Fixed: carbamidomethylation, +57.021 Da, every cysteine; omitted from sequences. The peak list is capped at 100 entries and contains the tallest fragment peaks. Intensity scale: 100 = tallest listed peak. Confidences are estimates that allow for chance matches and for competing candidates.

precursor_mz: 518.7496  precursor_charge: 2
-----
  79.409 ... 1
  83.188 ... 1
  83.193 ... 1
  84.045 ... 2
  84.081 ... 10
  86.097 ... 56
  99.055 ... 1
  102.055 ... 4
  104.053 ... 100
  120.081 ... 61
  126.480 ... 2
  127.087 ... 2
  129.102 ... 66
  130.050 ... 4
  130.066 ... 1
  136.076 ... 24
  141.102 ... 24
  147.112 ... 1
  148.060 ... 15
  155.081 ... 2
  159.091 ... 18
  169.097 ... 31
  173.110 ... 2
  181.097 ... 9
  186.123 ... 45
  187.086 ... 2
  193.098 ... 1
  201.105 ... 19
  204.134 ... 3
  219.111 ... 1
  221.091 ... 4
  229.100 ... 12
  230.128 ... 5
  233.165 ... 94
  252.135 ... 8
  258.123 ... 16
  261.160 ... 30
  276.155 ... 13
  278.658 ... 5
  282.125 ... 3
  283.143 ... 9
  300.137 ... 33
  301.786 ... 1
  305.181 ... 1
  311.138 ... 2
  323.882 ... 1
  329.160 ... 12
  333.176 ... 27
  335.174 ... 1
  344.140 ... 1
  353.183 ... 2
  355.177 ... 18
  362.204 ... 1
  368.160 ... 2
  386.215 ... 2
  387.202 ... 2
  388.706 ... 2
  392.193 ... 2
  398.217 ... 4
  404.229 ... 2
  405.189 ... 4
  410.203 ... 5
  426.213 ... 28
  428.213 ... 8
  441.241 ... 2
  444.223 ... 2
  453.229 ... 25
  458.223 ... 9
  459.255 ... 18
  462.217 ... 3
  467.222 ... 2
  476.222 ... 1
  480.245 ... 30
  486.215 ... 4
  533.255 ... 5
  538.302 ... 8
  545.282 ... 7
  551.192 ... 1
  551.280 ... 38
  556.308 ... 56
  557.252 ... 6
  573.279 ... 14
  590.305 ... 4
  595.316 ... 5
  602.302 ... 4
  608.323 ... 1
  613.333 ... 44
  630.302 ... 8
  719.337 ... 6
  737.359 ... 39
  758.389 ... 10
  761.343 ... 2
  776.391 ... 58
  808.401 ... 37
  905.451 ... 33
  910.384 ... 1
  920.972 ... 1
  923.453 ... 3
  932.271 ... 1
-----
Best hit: MPAWAFGKE (confidence 99%)
Modifications: none | Monoisotopic mass: 1035.4848 Da
Identified fragments: 148.060 y1; 276.155 y2; 333.176 y3; 480.245 y4; 551.280 y5; 737.359 y6; 808.401 y7; 905.451 y8; 453.229 y8++; 229.100 b2; 300.137 b3; 486.215 b4; 557.252 b5; 761.343 b7; 130.050 y1-H2O; 444.223 y8-H2O++; 282.125 b3-H2O; 201.105 a2; 458.223 a4; 329.160 internal AWA; 355.177 internal PAW; 404.229 internal AFGK; 405.189 internal WAF; 426.213 internal PAWA; 462.217 internal WAFG; 573.279 internal PAWAF; 630.302 internal PAWAFG; 84.045 immonium E-H2O; 84.081 immonium K-NH3; 102.055 immonium E; 104.053 immonium M; 120.081 immonium F; 159.091 immonium W

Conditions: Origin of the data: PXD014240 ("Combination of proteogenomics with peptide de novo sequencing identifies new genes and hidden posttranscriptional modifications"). Sample species: Sordaria macrospora. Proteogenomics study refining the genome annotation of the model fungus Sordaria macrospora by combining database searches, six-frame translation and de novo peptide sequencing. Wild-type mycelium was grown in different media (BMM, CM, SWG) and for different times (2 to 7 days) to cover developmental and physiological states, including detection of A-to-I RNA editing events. Sample conditions: strain: R19027 (wild type); genotype: wild type; genome: PRJNA391581; material: mycelium; time: 7 days; medium: BMM liquid medium; method: trypsin digestion, pH 8. Protein cleavage by trypsin.